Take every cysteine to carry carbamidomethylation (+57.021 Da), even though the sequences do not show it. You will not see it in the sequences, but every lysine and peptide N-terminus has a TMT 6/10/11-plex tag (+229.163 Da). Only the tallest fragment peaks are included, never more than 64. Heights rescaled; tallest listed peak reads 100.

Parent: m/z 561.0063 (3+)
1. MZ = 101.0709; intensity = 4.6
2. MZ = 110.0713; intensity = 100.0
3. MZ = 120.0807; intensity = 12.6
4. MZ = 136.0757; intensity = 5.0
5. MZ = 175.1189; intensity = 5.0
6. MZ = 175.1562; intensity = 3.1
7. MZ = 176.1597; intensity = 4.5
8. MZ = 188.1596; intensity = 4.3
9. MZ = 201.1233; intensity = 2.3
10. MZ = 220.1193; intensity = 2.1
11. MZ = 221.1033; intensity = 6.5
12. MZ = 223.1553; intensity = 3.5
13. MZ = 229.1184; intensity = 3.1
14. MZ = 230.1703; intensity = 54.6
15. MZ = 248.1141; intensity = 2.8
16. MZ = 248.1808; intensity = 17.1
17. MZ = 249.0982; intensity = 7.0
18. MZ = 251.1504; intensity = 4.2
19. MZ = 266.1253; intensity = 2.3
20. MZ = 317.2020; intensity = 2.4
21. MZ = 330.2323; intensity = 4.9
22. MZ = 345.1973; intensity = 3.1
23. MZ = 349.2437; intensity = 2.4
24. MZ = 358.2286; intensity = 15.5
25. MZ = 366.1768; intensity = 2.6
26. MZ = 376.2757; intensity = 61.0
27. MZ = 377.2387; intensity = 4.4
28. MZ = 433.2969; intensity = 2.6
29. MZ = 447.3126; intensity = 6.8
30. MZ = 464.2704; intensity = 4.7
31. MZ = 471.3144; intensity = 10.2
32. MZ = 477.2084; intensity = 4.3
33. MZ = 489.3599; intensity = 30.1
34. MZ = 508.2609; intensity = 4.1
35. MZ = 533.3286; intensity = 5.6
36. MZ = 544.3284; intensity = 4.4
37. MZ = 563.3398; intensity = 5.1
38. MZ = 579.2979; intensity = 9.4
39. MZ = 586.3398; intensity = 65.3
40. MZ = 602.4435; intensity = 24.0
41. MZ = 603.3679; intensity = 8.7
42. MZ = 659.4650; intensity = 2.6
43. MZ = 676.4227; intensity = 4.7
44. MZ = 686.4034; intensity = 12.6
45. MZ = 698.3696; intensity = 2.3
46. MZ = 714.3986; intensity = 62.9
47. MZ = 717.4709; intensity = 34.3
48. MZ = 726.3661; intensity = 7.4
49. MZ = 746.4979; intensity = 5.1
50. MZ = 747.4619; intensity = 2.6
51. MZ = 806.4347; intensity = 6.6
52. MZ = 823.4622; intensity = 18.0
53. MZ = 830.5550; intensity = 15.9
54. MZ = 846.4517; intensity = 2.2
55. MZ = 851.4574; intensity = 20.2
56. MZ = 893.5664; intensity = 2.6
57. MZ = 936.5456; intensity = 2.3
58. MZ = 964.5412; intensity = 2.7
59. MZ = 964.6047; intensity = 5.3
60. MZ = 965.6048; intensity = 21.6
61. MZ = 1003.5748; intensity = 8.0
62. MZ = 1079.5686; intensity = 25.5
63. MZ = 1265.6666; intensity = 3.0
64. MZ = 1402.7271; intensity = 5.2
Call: QLDQHLDLLK (high)
Chemical formula: C70[13C]8H131N17[15N]2O21 | Precursor mass error: -0.3 ppm | Species: Homo sapiens | Observed mass: 1679.997 Da
Labelled peaks: 101.0709 [imm(Q)] | 110.0713 [imm(H)] | 201.1233 [int. LD-CO] | 223.1553 [int. HL-CO] | 229.1184 [int. LD] | 230.1703 [cleaved tag] | 251.1504 [int. HL] | 266.1253 [int. QH] | 330.2323 [a1+] | 358.2286 [b1+] | 366.1768 [int. HLD] | 376.2757 [y1+] | 471.3144 [b2+] | 489.3599 [y2+] | 586.3398 [b3+] | 602.4435 [y3+] | 686.4034 [a4+] | 714.3986 [b4+] | 717.4709 [y4+] | 823.4622 [a5+] | 830.5550 [y5+] | 851.4574 [b5+] | 936.5456 [a6+] | 964.5412 [b6+] | 1079.5686 [b7+]

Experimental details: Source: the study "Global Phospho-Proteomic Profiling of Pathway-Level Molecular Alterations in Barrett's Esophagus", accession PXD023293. Sample organism: Homo sapiens. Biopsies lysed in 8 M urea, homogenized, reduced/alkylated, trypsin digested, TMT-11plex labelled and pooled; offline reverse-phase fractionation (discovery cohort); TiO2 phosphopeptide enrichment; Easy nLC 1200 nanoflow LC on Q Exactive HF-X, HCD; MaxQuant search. Conditions of this sample: material: esophageal biopsy; multiplexed: Barrett's esophagus, paired adjacent normal and non-Barrett's control biopsies. Proteolysis: trypsin. Spectra were acquired on Q Exactive HF-X. Charge deconvolution was applied to those fragments whose charge was readable.